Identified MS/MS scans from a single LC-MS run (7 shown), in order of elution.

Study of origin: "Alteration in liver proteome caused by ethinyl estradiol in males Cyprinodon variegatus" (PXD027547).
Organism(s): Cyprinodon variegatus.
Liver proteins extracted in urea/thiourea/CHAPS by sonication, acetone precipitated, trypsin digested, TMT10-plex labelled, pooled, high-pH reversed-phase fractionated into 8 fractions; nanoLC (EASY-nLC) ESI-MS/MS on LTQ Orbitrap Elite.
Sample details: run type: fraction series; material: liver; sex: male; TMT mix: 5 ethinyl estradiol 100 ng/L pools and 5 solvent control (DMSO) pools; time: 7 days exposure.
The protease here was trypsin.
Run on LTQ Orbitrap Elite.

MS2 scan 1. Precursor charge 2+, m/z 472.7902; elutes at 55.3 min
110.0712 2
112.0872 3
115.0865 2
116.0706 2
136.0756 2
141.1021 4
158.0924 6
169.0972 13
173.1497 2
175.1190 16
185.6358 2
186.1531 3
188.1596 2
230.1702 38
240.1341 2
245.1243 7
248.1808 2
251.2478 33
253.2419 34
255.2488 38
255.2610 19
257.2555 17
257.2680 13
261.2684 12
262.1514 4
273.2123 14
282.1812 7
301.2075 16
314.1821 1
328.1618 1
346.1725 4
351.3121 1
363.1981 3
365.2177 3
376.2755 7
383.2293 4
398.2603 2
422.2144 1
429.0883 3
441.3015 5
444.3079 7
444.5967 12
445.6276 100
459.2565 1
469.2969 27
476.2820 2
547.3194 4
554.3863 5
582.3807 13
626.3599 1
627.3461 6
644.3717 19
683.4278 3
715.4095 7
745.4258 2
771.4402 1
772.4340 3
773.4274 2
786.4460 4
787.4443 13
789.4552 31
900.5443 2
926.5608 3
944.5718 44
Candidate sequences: {"(+229.16)-APALTSR": "almost certain"}
Mass error: +0.5 ppm
Peaks accounted for:
110.0712 2 n/a
112.0872 3 imm(R-NH3)
115.0865 2 n/a
116.0706 2 n/a
136.0756 2 n/a
141.1021 4 n/a
158.0924 6 y1-NH3
169.0972 13 n/a
173.1497 2 n/a
175.1190 16 y1
185.6358 2 n/a
186.1531 3 n/a
188.1596 2 n/a
230.1702 38 cleaved tag
240.1341 2 n/a
245.1243 7 y2-NH3
248.1808 2 n/a
251.2478 33 n/a
253.2419 34 n/a
255.2488 38 n/a
255.2610 19 n/a
257.2555 17 n/a
257.2680 13 n/a
261.2684 12 n/a
262.1514 4 y2
273.2123 14 a1
282.1812 7 internal PAL
301.2075 16 b1
314.1821 1 n/a
328.1618 1 n/a
346.1725 4 y3-NH3
351.3121 1 n/a
363.1981 3 y3
365.2177 3 n/a
376.2755 7 n/a
383.2293 4 internal PALT
398.2603 2 b2
422.2144 1 n/a
429.0883 3 n/a
441.3015 5 a3
444.3079 7 n/a
444.5967 12 n/a
445.6276 100 n/a
459.2565 1 y4-NH3
469.2969 27 b3
476.2820 2 y4
547.3194 4 y5
554.3863 5 a4
582.3807 13 b4
626.3599 1 y6-H2O
627.3461 6 y6-NH3
644.3717 19 y6
683.4278 3 b5
715.4095 7 n/a
745.4258 2 n/a
771.4402 1 n/a
772.4340 3 n/a
773.4274 2 n/a
786.4460 4 n/a
787.4443 13 n/a
789.4552 31 n/a
900.5443 2 n/a
926.5608 3 n/a
944.5718 44 prec

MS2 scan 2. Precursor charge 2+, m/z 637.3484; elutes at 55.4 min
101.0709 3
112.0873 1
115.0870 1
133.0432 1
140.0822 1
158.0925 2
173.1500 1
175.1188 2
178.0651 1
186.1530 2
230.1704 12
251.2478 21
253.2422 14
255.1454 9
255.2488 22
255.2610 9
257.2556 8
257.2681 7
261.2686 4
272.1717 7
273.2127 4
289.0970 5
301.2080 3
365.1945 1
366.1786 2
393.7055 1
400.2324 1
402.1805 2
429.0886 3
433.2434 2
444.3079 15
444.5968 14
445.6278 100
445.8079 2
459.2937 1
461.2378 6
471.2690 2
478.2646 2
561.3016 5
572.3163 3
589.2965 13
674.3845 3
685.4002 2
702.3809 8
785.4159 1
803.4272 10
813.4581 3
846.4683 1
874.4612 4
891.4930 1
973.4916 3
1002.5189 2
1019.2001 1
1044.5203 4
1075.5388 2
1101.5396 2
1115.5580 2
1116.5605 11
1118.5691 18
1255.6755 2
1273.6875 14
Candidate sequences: {"(+229.16)-AC(+57.02)QLTAQPR": "almost certain"}
Mass error: +0.9 ppm
Peaks accounted for:
101.0709 3 imm(Q)
112.0873 1 imm(R-NH3)
115.0870 1 n/a
133.0432 1 imm(C(cam))
140.0822 1 n/a
158.0925 2 y1-NH3
173.1500 1 n/a
175.1188 2 y1
178.0651 1 n/a
186.1530 2 n/a
230.1704 12 cleaved tag
251.2478 21 n/a
253.2422 14 n/a
255.1454 9 y2-NH3
255.2488 22 n/a
255.2610 9 n/a
257.2556 8 n/a
257.2681 7 n/a
261.2686 4 n/a
272.1717 7 y2
273.2127 4 a1
289.0970 5 n/a
301.2080 3 b1
365.1945 1 n/a
366.1786 2 n/a
393.7055 1 n/a
400.2324 1 y3
402.1805 2 internal C(+57.02)QL
429.0886 3 n/a
433.2434 2 a2
444.3079 15 n/a
444.5968 14 n/a
445.6278 100 n/a
445.8079 2 n/a
459.2937 1 n/a
461.2378 6 b2
471.2690 2 y4
478.2646 2 n/a
561.3016 5 a3
572.3163 3 y5
589.2965 13 b3
674.3845 3 a4
685.4002 2 y6
702.3809 8 b4
785.4159 1 b5-H2O
803.4272 10 b5
813.4581 3 y7
846.4683 1 a6
874.4612 4 b6
891.4930 1 n/a
973.4916 3 y8
1002.5189 2 b7
1019.2001 1 n/a
1044.5203 4 n/a
1075.5388 2 n/a
1101.5396 2 n/a
1115.5580 2 n/a
1116.5605 11 n/a
1118.5691 18 n/a
1255.6755 2 n/a
1273.6875 14 prec

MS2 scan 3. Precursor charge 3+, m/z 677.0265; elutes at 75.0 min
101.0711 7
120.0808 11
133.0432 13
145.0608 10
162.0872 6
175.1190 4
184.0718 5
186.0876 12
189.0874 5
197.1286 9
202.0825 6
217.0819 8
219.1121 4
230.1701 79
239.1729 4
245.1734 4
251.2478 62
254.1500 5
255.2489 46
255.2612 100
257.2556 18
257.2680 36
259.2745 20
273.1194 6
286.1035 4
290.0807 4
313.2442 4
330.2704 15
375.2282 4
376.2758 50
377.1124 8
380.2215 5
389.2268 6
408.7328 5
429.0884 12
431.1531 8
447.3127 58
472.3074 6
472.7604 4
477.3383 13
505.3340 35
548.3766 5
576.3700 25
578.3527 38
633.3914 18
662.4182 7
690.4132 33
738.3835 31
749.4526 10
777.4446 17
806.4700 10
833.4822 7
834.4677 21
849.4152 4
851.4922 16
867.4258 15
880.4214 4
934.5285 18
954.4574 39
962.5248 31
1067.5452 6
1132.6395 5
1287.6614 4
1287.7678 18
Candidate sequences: {"K(+229.16)FAGGSGQISEC(+57.02)MAK(+229.16)": "almost certain"}
Mass error: +1.9 ppm
Peaks accounted for:
101.0711 7 imm(Q)
120.0808 11 imm(F)
133.0432 13 imm(C(cam))
145.0608 10 internal GS
162.0872 6 n/a
175.1190 4 n/a
184.0718 5 internal GGS-H2O
186.0876 12 internal GQ
189.0874 5 internal SE-CO
197.1286 9 n/a
202.0825 6 internal GGS
217.0819 8 internal SE
219.1121 4 internal FA
230.1701 79 cleaved tag
239.1729 4 n/a
245.1734 4 n/a
251.2478 62 n/a
254.1500 5 n/a
255.2489 46 n/a
255.2612 100 n/a
257.2556 18 n/a
257.2680 36 n/a
259.2745 20 n/a
273.1194 6 internal SGQ
286.1035 4 n/a
290.0807 4 internal EC(+57.02)
313.2442 4 n/a
330.2704 15 a1
375.2282 4 n/a
376.2758 50 y1
377.1124 8 internal SEC(+57.02)
380.2215 5 b6-H2O++
389.2268 6 b6++
408.7328 5 b7-H2O++
429.0884 12 n/a
431.1531 8 n/a
447.3127 58 y2
472.3074 6 n/a
472.7604 4 b8-H2O++
477.3383 13 a2
505.3340 35 b2
548.3766 5 a3
576.3700 25 b3
578.3527 38 y3
633.3914 18 b4
662.4182 7 a5
690.4132 33 b5
738.3835 31 y4
749.4526 10 a6
777.4446 17 b6
806.4700 10 a7
833.4822 7 n/a
834.4677 21 b7
849.4152 4 y5-H2O
851.4922 16 n/a
867.4258 15 y5
880.4214 4 n/a
934.5285 18 a8
954.4574 39 y6
962.5248 31 b8
1067.5452 6 y7
1132.6395 5 n/a
1287.6614 4 n/a
1287.7678 18 n/a

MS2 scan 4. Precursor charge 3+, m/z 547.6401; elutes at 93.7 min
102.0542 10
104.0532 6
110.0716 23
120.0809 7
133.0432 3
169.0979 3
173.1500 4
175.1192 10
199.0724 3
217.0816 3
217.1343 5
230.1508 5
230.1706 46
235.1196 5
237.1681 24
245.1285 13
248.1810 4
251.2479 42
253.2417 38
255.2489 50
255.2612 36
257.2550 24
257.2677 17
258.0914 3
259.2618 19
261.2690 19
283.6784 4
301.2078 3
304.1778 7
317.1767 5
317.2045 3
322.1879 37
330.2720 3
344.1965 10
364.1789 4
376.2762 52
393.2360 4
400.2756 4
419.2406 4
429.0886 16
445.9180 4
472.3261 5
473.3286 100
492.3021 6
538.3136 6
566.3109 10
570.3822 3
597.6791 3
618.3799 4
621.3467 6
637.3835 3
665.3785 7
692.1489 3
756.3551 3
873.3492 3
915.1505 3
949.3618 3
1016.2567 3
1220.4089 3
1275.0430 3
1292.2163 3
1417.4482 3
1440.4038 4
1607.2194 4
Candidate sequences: {"ALHPFVMGSEVPK(+229.16)": "almost certain"}
Mass error: +1.6 ppm
Peaks accounted for:
102.0542 10 imm(E)
104.0532 6 imm(M)
110.0716 23 imm(H)
120.0809 7 imm(F)
133.0432 3 n/a
169.0979 3 n/a
173.1500 4 n/a
175.1192 10 n/a
199.0724 3 n/a
217.0816 3 n/a
217.1343 5 n/a
230.1508 5 n/a
230.1706 46 cleaved tag
235.1196 5 n/a
237.1681 24 y2++
245.1285 13 n/a
248.1810 4 n/a
251.2479 42 n/a
253.2417 38 n/a
255.2489 50 n/a
255.2612 36 n/a
257.2550 24 n/a
257.2677 17 n/a
258.0914 3 n/a
259.2618 19 n/a
261.2690 19 n/a
283.6784 4 n/a
301.2078 3 n/a
304.1778 7 b3-H2O
317.1767 5 n/a
317.2045 3 n/a
322.1879 37 b3
330.2720 3 n/a
344.1965 10 internal PFV
364.1789 4 n/a
376.2762 52 y1
393.2360 4 n/a
400.2756 4 n/a
419.2406 4 b4
429.0886 16 n/a
445.9180 4 n/a
472.3261 5 n/a
473.3286 100 y2
492.3021 6 n/a
538.3136 6 a5
566.3109 10 b5
570.3822 3 n/a
597.6791 3 n/a
618.3799 4 n/a
621.3467 6 n/a
637.3835 3 a6
665.3785 7 b6
692.1489 3 n/a
756.3551 3 n/a
873.3492 3 n/a
915.1505 3 n/a
949.3618 3 n/a
1016.2567 3 n/a
1220.4089 3 n/a
1275.0430 3 n/a
1292.2163 3 n/a
1417.4482 3 n/a
1440.4038 4 n/a
1607.2194 4 n/a

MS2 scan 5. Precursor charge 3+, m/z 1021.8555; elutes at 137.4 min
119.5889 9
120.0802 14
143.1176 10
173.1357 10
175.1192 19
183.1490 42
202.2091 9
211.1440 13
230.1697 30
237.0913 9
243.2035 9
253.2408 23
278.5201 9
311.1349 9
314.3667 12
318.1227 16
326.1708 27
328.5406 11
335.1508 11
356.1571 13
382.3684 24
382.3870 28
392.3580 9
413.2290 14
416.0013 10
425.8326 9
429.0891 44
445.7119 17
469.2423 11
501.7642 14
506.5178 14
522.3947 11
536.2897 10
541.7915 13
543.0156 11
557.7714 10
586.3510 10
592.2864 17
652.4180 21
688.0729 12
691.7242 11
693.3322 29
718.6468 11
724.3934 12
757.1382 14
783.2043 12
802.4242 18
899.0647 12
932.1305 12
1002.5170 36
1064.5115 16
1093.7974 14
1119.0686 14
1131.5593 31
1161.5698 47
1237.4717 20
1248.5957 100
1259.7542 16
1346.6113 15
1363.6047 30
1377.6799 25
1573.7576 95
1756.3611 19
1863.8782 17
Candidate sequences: {"MGLNNK(+229.16)DEVFLPLDSPSGNITGTVC(+57.02)R": "highly likely"}
Mass error: +2.6 ppm
Peaks accounted for:
119.5889 9 n/a
120.0802 14 imm(F)
143.1176 10 n/a
173.1357 10 n/a
175.1192 19 y1
183.1490 42 internal LP-CO
202.2091 9 n/a
211.1440 13 internal LP
230.1697 30 cleaved tag
237.0913 9 n/a
243.2035 9 n/a
253.2408 23 n/a
278.5201 9 n/a
311.1349 9 n/a
314.3667 12 n/a
318.1227 16 y2-NH3
326.1708 27 internal PLD
328.5406 11 n/a
335.1508 11 y2
356.1571 13 internal PSGN
382.3684 24 n/a
382.3870 28 n/a
392.3580 9 n/a
413.2290 14 n/a
416.0013 10 n/a
425.8326 9 n/a
429.0891 44 n/a
445.7119 17 n/a
469.2423 11 internal PSGNI
501.7642 14 b7++
506.5178 14 n/a
522.3947 11 n/a
536.2897 10 n/a
541.7915 13 n/a
543.0156 11 n/a
557.7714 10 b8-NH3++
586.3510 10 internal NNK(+229.16)
592.2864 17 y5
652.4180 21 n/a
688.0729 12 n/a
691.7242 11 n/a
693.3322 29 y6
718.6468 11 n/a
724.3934 12 n/a
757.1382 14 n/a
783.2043 12 n/a
802.4242 18 n/a
899.0647 12 n/a
932.1305 12 n/a
1002.5170 36 b7
1064.5115 16 y10
1093.7974 14 n/a
1119.0686 14 n/a
1131.5593 31 b8
1161.5698 47 y11
1237.4717 20 n/a
1248.5957 100 y12
1259.7542 16 n/a
1346.6113 15 y13-NH3
1363.6047 30 y13
1377.6799 25 b10
1573.7576 95 y15
1756.3611 19 n/a
1863.8782 17 n/a

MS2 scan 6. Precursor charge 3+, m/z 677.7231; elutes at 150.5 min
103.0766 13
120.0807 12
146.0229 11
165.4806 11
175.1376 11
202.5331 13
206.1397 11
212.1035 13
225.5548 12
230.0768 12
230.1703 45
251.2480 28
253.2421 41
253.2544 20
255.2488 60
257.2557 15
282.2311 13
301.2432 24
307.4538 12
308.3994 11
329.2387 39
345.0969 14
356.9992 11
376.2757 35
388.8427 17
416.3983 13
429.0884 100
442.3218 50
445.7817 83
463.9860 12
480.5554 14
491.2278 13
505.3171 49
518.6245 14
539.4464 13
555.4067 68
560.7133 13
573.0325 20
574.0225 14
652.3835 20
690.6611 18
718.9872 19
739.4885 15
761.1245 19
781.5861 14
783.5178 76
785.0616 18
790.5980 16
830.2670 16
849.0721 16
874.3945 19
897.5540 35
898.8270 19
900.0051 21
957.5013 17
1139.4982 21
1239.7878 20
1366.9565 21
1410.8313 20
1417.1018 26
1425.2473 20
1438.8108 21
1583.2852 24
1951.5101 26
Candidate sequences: {"(+229.16)-VILLDNVN(+0.98)GPNFEK(+229.16)": "highly likely"}
Mass error: +1.0 ppm
Peaks accounted for:
103.0766 13 n/a
120.0807 12 imm(F)
146.0229 11 n/a
165.4806 11 n/a
175.1376 11 n/a
202.5331 13 n/a
206.1397 11 n/a
212.1035 13 n/a
225.5548 12 n/a
230.0768 12 n/a
230.1703 45 cleaved tag
251.2480 28 n/a
253.2421 41 n/a
253.2544 20 n/a
255.2488 60 n/a
257.2557 15 n/a
282.2311 13 n/a
301.2432 24 a1
307.4538 12 n/a
308.3994 11 n/a
329.2387 39 b1
345.0969 14 n/a
356.9992 11 n/a
376.2757 35 y1
388.8427 17 n/a
416.3983 13 n/a
429.0884 100 n/a
442.3218 50 b2
445.7817 83 n/a
463.9860 12 n/a
480.5554 14 n/a
491.2278 13 n/a
505.3171 49 y2
518.6245 14 n/a
539.4464 13 n/a
555.4067 68 b3
560.7133 13 n/a
573.0325 20 n/a
574.0225 14 n/a
652.3835 20 y3
690.6611 18 n/a
718.9872 19 n/a
739.4885 15 n/a
761.1245 19 n/a
781.5861 14 n/a
783.5178 76 b5
785.0616 18 n/a
790.5980 16 n/a
830.2670 16 n/a
849.0721 16 n/a
874.3945 19 n/a
897.5540 35 b6
898.8270 19 n/a
900.0051 21 n/a
957.5013 17 n/a
1139.4982 21 n/a
1239.7878 20 n/a
1366.9565 21 n/a
1410.8313 20 n/a
1417.1018 26 n/a
1425.2473 20 n/a
1438.8108 21 n/a
1583.2852 24 n/a
1951.5101 26 n/a

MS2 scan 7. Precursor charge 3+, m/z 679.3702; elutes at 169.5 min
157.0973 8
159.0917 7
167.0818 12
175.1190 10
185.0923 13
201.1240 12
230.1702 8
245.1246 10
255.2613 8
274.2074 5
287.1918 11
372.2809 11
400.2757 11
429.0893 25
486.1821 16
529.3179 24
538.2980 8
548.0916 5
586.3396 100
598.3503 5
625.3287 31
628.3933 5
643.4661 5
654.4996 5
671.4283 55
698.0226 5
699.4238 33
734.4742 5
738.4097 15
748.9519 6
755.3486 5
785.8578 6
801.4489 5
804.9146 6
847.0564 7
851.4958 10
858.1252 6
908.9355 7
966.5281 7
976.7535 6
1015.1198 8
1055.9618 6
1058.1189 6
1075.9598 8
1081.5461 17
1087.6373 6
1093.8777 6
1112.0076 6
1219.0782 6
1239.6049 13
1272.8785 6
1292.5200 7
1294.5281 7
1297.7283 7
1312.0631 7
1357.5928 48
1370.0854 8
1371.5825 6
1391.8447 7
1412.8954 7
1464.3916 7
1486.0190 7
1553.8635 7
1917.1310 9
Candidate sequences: {"(+229.16)-GIEGIPSADDLISIYSR via the M+1 peak": "almost certain"}
Peaks accounted for:
157.0973 8 internal PS-CO
159.0917 7 n/a
167.0818 12 internal PS-H2O
175.1190 10 y1
185.0923 13 internal PS
201.1240 12 internal IS
230.1702 8 cleaved tag
245.1246 10 y2-NH3
255.2613 8 n/a
274.2074 5 n/a
287.1918 11 b1
372.2809 11 a2
400.2757 11 b2
429.0893 25 n/a
486.1821 16 internal PSADD
529.3179 24 b3
538.2980 8 y4
548.0916 5 n/a
586.3396 100 b4
598.3503 5 n/a
625.3287 31 y5
628.3933 5 n/a
643.4661 5 n/a
654.4996 5 n/a
671.4283 55 a5
698.0226 5 n/a
699.4238 33 b5
734.4742 5 n/a
738.4097 15 y6
748.9519 6 n/a
755.3486 5 n/a
785.8578 6 n/a
801.4489 5 n/a
804.9146 6 n/a
847.0564 7 n/a
851.4958 10 y7
858.1252 6 n/a
908.9355 7 n/a
966.5281 7 y8
976.7535 6 n/a
1015.1198 8 n/a
1055.9618 6 n/a
1058.1189 6 n/a
1075.9598 8 n/a
1081.5461 17 y9
1087.6373 6 n/a
1093.8777 6 n/a
1112.0076 6 n/a
1219.0782 6 n/a
1239.6049 13 n/a
1272.8785 6 n/a
1292.5200 7 n/a
1294.5281 7 n/a
1297.7283 7 n/a
1312.0631 7 n/a
1357.5928 48 n/a
1370.0854 8 n/a
1371.5825 6 n/a
1391.8447 7 n/a
1412.8954 7 n/a
1464.3916 7 n/a
1486.0190 7 n/a
1553.8635 7 n/a
1917.1310 9 n/a